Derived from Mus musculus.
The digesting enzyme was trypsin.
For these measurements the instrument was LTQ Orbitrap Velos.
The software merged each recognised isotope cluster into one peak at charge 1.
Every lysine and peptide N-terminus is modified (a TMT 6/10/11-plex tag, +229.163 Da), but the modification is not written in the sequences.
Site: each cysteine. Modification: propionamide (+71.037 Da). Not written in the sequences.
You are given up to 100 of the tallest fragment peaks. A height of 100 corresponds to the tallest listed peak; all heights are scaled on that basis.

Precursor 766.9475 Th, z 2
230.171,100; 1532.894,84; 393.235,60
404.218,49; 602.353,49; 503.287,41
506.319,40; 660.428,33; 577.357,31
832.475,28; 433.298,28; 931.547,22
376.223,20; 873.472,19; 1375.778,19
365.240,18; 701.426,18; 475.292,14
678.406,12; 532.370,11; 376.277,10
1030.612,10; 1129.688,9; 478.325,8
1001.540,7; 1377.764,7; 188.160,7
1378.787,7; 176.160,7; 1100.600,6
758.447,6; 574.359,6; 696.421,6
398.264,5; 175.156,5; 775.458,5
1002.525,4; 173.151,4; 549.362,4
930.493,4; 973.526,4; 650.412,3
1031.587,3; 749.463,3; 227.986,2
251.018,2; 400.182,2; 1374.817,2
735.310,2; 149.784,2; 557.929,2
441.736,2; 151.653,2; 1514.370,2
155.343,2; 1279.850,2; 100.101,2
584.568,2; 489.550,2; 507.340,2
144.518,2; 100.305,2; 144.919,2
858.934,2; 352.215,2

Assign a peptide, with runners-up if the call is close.
CVVVGDGAVGK
Chance of being right: 0.99

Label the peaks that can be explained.
230.171 [whole tag], 376.223 [a1], 376.277 [y1], 404.218 [b1], 433.298 [y2], 475.292 [a2], 503.287 [b2], 532.370 [y3], 574.359 [a3], 602.353 [b3], 660.428 [y5], 701.426 [b4], 758.447 [b5], 775.458 [y6], 832.475 [y7], 873.472 [b6], 930.493 [b7], 931.547 [y8], 1001.540 [b8], 1030.612 [y9], 1100.600 [b9], 1129.688 [y10], 1532.894 [p]

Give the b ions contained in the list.
b1, b2, b3, b4, b5, b6, b7, b8 and b9.

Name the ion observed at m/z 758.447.
The peak at m/z 758.447 is the ion b5, which here means the first 5 residues (CVVVG), charge 1+.

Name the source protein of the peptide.
Cell division control protein 42 homolog (Cdc42, P60766), residues 6 to 16; it is shared, with other genes numbering 6.

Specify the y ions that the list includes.
y1, y2, y3, y5, y6, y7, y8, y9 and y10.